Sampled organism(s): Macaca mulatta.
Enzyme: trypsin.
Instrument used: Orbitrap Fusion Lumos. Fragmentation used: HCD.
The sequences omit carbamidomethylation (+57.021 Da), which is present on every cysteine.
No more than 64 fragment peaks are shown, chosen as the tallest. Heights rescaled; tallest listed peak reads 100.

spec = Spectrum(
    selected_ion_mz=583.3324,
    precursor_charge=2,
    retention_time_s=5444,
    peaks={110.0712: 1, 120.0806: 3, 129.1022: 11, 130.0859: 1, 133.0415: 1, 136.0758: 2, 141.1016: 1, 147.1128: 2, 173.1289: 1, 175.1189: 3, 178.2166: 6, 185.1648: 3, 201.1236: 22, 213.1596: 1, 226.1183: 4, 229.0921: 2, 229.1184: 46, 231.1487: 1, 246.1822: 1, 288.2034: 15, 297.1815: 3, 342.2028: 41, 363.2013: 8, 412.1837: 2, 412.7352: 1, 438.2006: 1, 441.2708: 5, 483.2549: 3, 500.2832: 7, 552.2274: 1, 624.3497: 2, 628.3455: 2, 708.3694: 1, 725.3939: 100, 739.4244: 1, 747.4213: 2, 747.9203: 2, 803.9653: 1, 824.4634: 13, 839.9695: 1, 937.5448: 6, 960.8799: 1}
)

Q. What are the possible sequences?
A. {"DLLVPQPDLR": "99%"}

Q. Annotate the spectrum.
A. y1+ (175.1189), internal LV-CO (185.1648), a2+ (201.1236), internal LV (213.1596), internal PQ (226.1183), b2+ (229.1184), y2+ (288.2034), b3+ (342.2028), y6++ (363.2013), y7++ (412.7352), internal PQPD (438.2006), b4+ (441.2708), y4-NH3+ (483.2549), y4+ (500.2832), y5+ (628.3455), y6-NH3+ (708.3694), y6+ (725.3939), y7+ (824.4634), y8+ (937.5448)

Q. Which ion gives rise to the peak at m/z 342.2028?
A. mz=342.2028; ion=b3+; description=the first 3 residues (DLL), charge 1+

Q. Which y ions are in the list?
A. y1, y2, y4, y5, y6, y7 and y8.

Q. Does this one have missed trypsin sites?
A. The peptide contains none.